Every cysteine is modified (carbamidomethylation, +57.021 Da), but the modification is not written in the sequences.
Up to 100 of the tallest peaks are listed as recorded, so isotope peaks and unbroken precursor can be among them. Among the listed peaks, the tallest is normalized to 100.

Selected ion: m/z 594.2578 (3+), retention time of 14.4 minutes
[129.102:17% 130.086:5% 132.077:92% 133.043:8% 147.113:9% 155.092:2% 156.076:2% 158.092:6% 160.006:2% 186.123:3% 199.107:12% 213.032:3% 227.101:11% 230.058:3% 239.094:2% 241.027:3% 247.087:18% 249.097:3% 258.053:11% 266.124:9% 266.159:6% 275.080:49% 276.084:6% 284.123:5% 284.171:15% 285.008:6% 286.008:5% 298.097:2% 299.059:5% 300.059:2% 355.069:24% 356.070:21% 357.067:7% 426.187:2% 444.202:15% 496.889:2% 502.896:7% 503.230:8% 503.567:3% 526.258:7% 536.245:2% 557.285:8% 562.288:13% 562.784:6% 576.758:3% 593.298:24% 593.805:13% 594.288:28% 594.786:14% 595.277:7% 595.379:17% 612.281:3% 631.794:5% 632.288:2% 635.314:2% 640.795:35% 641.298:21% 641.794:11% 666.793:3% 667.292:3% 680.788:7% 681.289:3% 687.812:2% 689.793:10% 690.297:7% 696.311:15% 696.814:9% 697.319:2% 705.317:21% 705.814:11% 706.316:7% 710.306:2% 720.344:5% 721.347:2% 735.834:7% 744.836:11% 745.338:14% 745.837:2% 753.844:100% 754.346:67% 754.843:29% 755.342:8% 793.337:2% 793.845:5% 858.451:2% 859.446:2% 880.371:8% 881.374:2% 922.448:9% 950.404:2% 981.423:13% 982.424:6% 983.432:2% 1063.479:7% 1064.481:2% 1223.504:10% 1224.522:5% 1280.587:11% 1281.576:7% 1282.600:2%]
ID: NCPEGGGKTCYICHK
ID confidence: 0.99
Formula: C72H113N23O24S3; Monoisotopic mass: 1779.7491 Da; Backbone bonds with an ion: 11 of 14; Source protein: CCHC-type domain-containing protein (100114151, A0A7M7HBL7); Position in protein: 134-148; Organism: Nasonia vitripennis; Order taken from the database: N1-C2, G6-K8
What each peak is: 129.102: y1-H2O+, 130.086: y1-NH3+, 133.043: imm C(cam), 147.113: y1+, 186.123: int GK, 199.107: int PE-CO, 227.101: int PE, 247.087: a2+, 258.053: b2-NH3+, 266.159: y2-H2O+, 275.080: b2+, 276.084: b2+ isotope, 284.123: int PEG, 284.171: y2+, 298.097: int CH, 426.187: y3-H2O+, 444.202: y3+, 502.896: y13+++, 503.230: y13+++ isotope, 503.567: y13+++ 2nd isotope, 526.258: int PEGGGK, 557.285: y4+, 612.281: y10++, 631.794: y11-H2O++, 632.288: y11-NH3++, 640.795: y11++, 641.298: y11++ isotope, 696.311: y12-H2O++, 696.814: y12-H2O++ isotope, 697.319: y12-H2O++ 2nd isotope, 705.317: y12++, 705.814: y12++ isotope, 706.316: y12++ 2nd isotope, 720.344: y5+, 721.347: y5+ isotope, 744.836: y13-H2O++, 745.338: y13-H2O++ isotope, 745.837: y13-H2O++ 2nd isotope, 753.844: y13++, 754.346: y13++ isotope, 754.843: y13++ 2nd isotope, 755.342: y13++ 3rd isotope, 880.371: y6+, 881.374: y6+ isotope, 981.423: y7+, 982.424: y7+ isotope, 983.432: y7+ 2nd isotope, 1280.587: y11+

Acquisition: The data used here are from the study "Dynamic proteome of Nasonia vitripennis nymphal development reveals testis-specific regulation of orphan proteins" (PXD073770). The biological source of the sample is Nasonia vitripennis. Proteomic profiling of heads, legs and testes of Nasonia vitripennis males across four successive pupal stages (white, red-eyed white, bicolor, black nymph), with a focus on testis differentiation. Each tissue and stage was sampled as three independent pools of 64 wasps. Digestion: trypsin. The measurements were made on Q Exactive HF.